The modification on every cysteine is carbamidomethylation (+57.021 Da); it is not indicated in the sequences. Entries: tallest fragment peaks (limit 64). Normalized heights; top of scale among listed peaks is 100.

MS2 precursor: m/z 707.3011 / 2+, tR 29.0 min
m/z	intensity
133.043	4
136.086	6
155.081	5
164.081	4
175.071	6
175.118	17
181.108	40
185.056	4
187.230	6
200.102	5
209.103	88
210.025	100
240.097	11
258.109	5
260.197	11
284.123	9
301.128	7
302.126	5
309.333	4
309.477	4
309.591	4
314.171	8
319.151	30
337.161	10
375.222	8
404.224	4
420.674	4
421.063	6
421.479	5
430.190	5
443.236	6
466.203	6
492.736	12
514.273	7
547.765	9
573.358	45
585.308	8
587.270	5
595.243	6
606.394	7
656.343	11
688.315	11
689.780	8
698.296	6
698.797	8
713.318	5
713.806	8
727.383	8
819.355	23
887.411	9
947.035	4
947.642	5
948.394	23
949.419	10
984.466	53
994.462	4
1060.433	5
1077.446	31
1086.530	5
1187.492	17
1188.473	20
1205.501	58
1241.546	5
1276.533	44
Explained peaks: 175.118 y1; 587.270 y4; 688.315 y5; 819.355 y6; 948.394 y7; 1077.446 y8; 1205.501 y9; 1276.533 y10; 209.103 b2; 337.161 b3; 466.203 b4; 595.243 b5; 1187.492 y9-H2O; 1188.473 y9-NH3; 319.151 b3-H2O; 181.108 a2; 698.296 p-H2O²⁺; 698.797 p-NH3²⁺; 200.102 internal AQ; 240.097 internal QE-H2O; 258.109 internal QE
What it could be:
  HAQEEMTHM[Oxidation]QR, almost certain, 99%
Mods: oxidation on M9 | Backbone bonds with an ion: 8 of 10 | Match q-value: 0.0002 | Observed mass: 1412.588 Da | Residues whose order the peaks leave open: H8-Q10

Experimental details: Peptides were generated by digestion with trypsin. The fragmentation method was HCD, and the measurements were made on Q Exactive.